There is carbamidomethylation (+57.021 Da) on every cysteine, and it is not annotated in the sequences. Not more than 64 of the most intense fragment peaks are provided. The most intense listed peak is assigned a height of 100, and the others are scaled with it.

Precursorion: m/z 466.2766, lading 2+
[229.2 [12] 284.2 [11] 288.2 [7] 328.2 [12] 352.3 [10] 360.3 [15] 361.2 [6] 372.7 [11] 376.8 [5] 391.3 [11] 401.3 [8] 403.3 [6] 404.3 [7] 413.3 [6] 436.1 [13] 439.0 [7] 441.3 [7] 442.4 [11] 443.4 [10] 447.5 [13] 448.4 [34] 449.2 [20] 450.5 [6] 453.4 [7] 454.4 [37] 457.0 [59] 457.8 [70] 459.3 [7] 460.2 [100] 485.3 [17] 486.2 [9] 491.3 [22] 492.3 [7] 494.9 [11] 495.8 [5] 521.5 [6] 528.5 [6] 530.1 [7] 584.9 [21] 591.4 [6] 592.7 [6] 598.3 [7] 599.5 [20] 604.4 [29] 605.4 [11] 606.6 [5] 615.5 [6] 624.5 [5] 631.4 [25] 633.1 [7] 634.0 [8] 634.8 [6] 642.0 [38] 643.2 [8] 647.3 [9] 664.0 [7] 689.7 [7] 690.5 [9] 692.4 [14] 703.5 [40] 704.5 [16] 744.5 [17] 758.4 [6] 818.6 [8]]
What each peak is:
404.3,y4
491.3,y5
604.4,y6
703.5,y7
352.3,y7++
818.6,y8
229.2,b2
328.2,b3
441.3,b4
413.3,a4
457.0,precursor-H2O++
492.3,y5 M+1
605.4,y6 M+1
704.5,y7 M+1
First choice: LDVLSGLSK
Assignment confidence: near certain
Not ruled out: nothing close
Mods: none; Calculated mass: 930.5386 Da; Explained intensity: 25%; Bonds covered: 5 of 8; From protein: Obg-like ATPase 1 (KP509_01G119900, A0A8T2VGW4); Location: 125-133; Neutral mass: 930.539 Da

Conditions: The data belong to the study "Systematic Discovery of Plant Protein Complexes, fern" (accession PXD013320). The sample analysed here came from Ceratopteris richardii. The sample: run type: fraction series; material: frond extract; extract: native extract, size exclusion chromatography. Enzyme used for proteolysis: trypsin. The mass spectrometer was Orbitrap Fusion. The fragment scans are low resolution (about ±0.5 m/z).